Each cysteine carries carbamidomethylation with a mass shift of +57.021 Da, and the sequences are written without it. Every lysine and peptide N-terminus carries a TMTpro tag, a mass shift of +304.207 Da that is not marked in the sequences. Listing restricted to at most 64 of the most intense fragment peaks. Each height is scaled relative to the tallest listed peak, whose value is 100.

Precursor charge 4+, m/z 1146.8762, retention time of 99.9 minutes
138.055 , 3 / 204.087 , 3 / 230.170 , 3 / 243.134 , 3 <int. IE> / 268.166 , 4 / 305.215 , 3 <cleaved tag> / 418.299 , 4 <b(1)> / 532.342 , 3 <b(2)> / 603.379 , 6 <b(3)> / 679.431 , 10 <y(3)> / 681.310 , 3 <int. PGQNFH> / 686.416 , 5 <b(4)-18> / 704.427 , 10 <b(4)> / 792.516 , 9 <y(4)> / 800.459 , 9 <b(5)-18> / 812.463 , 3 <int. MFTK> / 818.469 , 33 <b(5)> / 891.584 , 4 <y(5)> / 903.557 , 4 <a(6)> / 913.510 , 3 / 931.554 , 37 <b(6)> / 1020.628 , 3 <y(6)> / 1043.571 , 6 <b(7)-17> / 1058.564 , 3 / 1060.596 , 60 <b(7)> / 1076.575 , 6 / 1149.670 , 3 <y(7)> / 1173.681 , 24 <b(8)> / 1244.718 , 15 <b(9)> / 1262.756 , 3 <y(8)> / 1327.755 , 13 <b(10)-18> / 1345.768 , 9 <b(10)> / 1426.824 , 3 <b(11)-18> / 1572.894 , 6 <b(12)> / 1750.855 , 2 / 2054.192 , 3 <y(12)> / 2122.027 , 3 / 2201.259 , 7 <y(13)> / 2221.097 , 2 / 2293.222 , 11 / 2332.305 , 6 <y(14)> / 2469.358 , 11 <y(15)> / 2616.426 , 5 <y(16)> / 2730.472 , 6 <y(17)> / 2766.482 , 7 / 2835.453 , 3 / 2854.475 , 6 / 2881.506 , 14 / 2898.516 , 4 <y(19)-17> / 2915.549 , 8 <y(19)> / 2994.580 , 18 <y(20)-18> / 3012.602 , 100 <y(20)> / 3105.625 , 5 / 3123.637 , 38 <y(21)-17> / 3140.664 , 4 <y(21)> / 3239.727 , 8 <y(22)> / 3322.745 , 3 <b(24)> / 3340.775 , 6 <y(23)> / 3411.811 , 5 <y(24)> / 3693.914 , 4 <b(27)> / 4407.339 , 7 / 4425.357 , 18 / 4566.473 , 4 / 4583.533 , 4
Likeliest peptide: LNATNIELATVQPGQNFHMFTKEELEEVIKDI, 99%
Formula: C187[13C]21H334N44[15N]6O62S | Theoretical neutral mass: 4583.4767 Da | Precursor error: -0.2 ppm | Matched intensity: 83% | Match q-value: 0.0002 | Neutral mass: 4583.476 Da | Order taken from the database: G14-Q15, T21-E24, K30-I32

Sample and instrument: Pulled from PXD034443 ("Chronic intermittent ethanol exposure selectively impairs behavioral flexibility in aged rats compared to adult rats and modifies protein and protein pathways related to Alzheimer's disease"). In terms of species, the sample is from Rattus norvegicus. The sample: material: hippocampus; time: aged (70 weeks old at start); tmt mix: ethanol gavage and water gavage rats; fraction: 4. The digestion used trypsin. MS instrument: Q Exactive HF.